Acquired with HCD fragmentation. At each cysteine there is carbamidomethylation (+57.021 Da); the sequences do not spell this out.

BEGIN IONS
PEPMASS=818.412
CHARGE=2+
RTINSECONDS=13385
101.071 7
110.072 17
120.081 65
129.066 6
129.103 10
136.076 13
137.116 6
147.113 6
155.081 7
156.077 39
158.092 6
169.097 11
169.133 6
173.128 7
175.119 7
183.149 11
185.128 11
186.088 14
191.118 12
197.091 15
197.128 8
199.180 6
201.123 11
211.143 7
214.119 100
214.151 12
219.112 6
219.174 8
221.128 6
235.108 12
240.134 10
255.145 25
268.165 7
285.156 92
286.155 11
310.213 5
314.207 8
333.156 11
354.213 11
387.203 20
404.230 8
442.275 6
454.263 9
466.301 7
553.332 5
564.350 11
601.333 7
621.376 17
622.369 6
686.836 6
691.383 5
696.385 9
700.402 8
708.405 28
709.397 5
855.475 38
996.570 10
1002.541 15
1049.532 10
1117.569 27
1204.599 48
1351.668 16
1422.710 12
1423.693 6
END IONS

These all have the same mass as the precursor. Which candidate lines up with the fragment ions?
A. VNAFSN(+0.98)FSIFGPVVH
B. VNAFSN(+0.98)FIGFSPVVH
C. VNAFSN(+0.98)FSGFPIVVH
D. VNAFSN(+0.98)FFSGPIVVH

D, that is, VNAFSN(+0.98)FFSGPIVVH.

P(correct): 99%
Fragment assignments:
214.119  b2
285.156  b3
120.081  Imm-F
1204.599  y11
156.077  y1
855.475  y8
708.405  y7
1117.569  y10
255.145  y2
110.072  Imm-H
621.376  y6
1351.668  y12
1002.541  y9
197.091  b2-NH3
186.088  internal-NA
1422.710  y13
235.108  internal-FS
191.118  internal-AF-CO
564.350  y5
333.156  internal-NAF
183.149  internal-PI-CO
354.213  y3
268.165  internal-GPI
155.081  internal-GP
211.143  internal-PI
219.112  internal-AF
158.092  internal-NA-CO
310.213  internal-PIV